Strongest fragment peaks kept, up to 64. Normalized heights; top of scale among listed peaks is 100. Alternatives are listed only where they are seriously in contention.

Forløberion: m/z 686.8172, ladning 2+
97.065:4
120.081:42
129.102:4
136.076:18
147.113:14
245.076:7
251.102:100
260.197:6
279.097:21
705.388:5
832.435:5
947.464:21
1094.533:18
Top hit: DYFDQSLDEIK (99%)
Modifications: none; Molecular formula: C61H89N13O23; Calculated monoisotopic mass: 1371.6194 Da; Mass error: +0.3 ppm; Bonds covered: 5 of 10; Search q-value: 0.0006; From protein: Protein kinase domain-containing protein (CHLRE_07g337300v5, A0A2K3DKA8); Position in protein: 985-995; Species: Chlamydomonas reinhardtii; Neutral mass: 1371.620 Da; Order not shown by the fragments: D1-Y2, Q5-E9
Annotated peaks:
97.065:4 n/a
120.081:42 imm(F)
129.102:4 y1-H2O
136.076:18 imm(Y)
147.113:14 y1
245.076:7 int(DE)
251.102:100 a2
260.197:6 y2
279.097:21 b2
705.388:5 n/a
832.435:5 y7
947.464:21 y8
1094.533:18 y9

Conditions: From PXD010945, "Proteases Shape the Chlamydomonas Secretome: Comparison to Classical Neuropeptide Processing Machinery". Source organism: Chlamydomonas reinhardtii. Recorded for this sample: material: soluble secretome of mating gametes; extract: SDS-PAGE gel slice, tryptic digest. Digestion enzyme: trypsin. Data were collected on Orbitrap Fusion.